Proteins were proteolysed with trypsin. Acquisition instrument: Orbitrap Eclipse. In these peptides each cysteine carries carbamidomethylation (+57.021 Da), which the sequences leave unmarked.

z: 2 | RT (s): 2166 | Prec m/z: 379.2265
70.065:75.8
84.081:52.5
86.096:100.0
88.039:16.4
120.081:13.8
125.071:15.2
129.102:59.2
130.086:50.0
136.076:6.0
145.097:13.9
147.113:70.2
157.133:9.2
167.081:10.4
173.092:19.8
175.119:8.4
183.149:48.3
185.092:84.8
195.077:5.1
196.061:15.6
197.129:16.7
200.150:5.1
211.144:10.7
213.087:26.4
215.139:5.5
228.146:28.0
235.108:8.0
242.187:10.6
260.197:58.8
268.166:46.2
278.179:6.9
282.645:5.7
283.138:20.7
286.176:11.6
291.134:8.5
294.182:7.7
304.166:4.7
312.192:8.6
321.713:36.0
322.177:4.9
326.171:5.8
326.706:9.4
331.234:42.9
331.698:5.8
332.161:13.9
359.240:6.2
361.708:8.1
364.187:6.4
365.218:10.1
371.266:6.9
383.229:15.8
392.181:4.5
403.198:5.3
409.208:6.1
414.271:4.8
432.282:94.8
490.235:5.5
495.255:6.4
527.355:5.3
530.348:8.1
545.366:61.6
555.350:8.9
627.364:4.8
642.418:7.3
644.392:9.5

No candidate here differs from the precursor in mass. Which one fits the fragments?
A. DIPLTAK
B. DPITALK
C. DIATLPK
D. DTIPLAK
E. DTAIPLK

DPITALK, choice B.

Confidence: 0.99
Fragment assignments: 70.065 -> immonium P | 84.081 -> immonium K-17 | 86.096 -> immonium L/I | 88.039 -> a1 | 129.102 -> y1-18 | 130.086 -> y1-17 | 145.097 -> int(TA-28) | 147.113 -> y1 | 173.092 -> int(TA) | 183.149 -> int(PI-28) | 185.092 -> a2 | 195.077 -> b2-18 | 197.129 -> int(IT-18) | 211.144 -> int(PI) | 213.087 -> b2 | 215.139 -> int(IT) | 242.187 -> y2-18 | 260.197 -> y2 | 268.166 -> int(ITA-18) | 286.176 -> int(ITA) | 294.182 -> int(PIT-18) | 312.192 -> int(PIT) | 321.713 -> y6^2 | 326.171 -> b3 | 331.234 -> y3 | 383.229 -> int(PITA) | 409.208 -> b4-18 | 414.271 -> y4-18 | 432.282 -> y4 | 527.355 -> y5-18 | 545.366 -> y5 | 642.418 -> y6